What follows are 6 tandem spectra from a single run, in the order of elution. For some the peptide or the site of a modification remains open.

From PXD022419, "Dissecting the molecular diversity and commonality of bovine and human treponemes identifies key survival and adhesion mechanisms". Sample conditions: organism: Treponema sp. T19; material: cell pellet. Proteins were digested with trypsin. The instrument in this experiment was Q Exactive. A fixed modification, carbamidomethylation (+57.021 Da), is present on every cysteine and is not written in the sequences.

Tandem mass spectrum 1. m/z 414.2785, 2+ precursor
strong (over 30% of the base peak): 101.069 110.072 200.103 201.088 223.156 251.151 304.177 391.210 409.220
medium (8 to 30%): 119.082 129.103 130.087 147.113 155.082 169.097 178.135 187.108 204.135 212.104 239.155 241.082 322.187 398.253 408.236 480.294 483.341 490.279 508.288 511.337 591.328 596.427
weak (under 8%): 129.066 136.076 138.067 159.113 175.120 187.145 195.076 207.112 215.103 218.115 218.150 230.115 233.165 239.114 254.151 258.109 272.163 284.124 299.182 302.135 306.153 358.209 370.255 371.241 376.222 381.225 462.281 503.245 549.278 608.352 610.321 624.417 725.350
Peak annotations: 147.113: y1 | 204.135: y2 | 299.182: b3 | 398.253: b4 | 511.337: b5 | 624.417: b6 | 129.103: y1-H2O | 130.087: y1-NH3 | 187.108: y2-NH3 | 381.225: b4-NH3 | 370.255: a4 | 483.341: a5 | 596.427: a6
Match: RAAVILGK (confidence 80%); or RAAVLLGK (confidence 10%)

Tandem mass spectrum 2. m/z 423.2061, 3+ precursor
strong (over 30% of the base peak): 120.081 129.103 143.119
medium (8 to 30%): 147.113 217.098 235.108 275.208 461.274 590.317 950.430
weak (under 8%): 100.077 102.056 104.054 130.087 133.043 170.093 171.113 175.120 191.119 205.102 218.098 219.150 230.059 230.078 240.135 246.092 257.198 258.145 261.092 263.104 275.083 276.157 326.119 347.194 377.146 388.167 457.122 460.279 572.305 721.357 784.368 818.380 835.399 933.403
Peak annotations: 147.113: y1 | 275.208: y2 | 461.274: y4 | 590.317: y5 | 721.357: y6 | 835.399: y7 | 950.430: y8 | 171.113: b2 | 129.103: y1-H2O | 130.087: y1-NH3 | 257.198: y2-H2O | 572.305: y5-H2O | 818.380: y7-NH3 | 933.403: y8-NH3 | 143.119: a2 | 218.098: internal NM-CO | 230.078: internal DN | 235.108: internal FD-CO | 240.135: internal EK-H2O | 246.092: internal NM | 258.145: internal EK | 261.092: internal ME | 263.104: internal FD | 377.146: internal FDN | 102.056: imm E | 104.054: imm M | 120.081: imm F
Match: AVFDNMEGEKK (confidence 99%)

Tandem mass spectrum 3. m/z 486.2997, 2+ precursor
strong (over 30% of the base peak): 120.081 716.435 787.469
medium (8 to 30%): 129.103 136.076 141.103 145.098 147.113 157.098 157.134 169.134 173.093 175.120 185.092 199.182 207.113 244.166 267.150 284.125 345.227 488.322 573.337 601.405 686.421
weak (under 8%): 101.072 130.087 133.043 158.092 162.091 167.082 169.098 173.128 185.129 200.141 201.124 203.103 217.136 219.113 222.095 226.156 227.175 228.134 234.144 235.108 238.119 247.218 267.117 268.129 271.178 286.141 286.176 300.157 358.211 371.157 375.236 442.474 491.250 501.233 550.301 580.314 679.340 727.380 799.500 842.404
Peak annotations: 175.120: y1 | 345.227: y3 | 573.337: y5 | 686.421: y6 | 799.500: y7 | 173.093: b2 | 286.176: b3 | 158.092: y1-NH3 | 145.098: a2
Match: TALLLDAVR (confidence 98%)

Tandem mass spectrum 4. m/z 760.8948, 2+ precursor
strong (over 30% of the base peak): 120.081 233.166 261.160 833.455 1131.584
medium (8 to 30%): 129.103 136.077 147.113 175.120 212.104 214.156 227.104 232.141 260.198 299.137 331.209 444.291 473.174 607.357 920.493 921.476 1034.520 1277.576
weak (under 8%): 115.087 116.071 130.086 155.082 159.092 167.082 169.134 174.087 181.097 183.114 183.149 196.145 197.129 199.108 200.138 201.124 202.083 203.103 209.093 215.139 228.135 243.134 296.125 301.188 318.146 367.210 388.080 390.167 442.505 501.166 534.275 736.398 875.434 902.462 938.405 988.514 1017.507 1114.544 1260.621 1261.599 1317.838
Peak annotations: 175.120: y1 | 232.141: y2 | 331.209: y3 | 444.291: y4 | 607.357: y5 | 736.398: y6 | 833.455: y7 | 920.493: y8 | 1034.520: y9 | 1131.584: y10 | 1260.621: y11 | 261.160: b2 | 902.462: y8-H2O | 1017.507: y9-NH3 | 1114.544: y10-NH3 | 233.166: a2 | 174.087: internal NS-CO | 199.108: internal EP-CO | 202.083: internal NS | 209.093: internal EP-H2O | 212.104: internal PN | 215.139: internal LE-CO | 227.104: internal EP | 243.134: internal LE | 299.137: internal PNS | 390.167: internal PEY | 120.081: imm F | 136.077: imm Y
Match: FLEPNSPEYIVGR (confidence 99%)

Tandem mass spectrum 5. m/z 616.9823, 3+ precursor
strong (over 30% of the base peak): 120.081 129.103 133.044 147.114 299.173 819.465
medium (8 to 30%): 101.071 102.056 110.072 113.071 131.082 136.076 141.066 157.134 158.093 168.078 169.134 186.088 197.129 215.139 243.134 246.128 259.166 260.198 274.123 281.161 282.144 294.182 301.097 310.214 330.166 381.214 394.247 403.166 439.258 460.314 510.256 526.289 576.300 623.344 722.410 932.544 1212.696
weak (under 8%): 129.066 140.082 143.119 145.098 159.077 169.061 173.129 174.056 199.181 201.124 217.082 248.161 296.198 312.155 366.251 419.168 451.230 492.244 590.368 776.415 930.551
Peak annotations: 147.114: y1 | 248.161: y2 | 576.300: y5 | 776.415: y7 | 129.103: y1-H2O | 101.071: imm Q | 102.056: imm E
Match: IQEMSEIIESIAEQTK (confidence 85%)

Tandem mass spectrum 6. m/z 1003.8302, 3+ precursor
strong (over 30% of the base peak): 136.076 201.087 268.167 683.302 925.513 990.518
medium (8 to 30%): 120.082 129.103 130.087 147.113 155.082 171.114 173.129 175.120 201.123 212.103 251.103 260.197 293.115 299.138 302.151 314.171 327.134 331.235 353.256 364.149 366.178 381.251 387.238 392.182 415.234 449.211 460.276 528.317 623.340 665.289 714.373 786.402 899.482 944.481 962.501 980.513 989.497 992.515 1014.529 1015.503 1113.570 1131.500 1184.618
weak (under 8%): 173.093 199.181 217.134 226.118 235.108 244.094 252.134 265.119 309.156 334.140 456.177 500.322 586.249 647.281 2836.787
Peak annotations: 147.113: y1 | 260.197: y2 | 331.235: y3 | 460.276: y4 | 623.340: y5 | 786.402: y6 | 899.482: y7 | 1113.570: y9 | 1184.618: y10 | 1015.503: y19 2+ | 302.151: b3 | 415.234: b4 | 528.317: b5 | 980.513: b9 | 129.103: y1-H2O | 130.087: y1-NH3 | 962.501: b9-H2O | 217.134: a2 | 387.238: a4 | 500.322: a5 | 212.103: internal PGG | 252.134: internal PPG | 268.167: internal PGL | 309.156: internal PPGG | 314.171: internal EAL | 364.149: internal YEA | 366.178: internal PPGGG | 381.251: internal PGLI | 392.182: internal DIY | 456.177: internal YYE | 120.082: imm F | 136.076: imm Y
Match: FPGLISYTTPPGGGTTDYAVDIYYEALK (confidence 99%)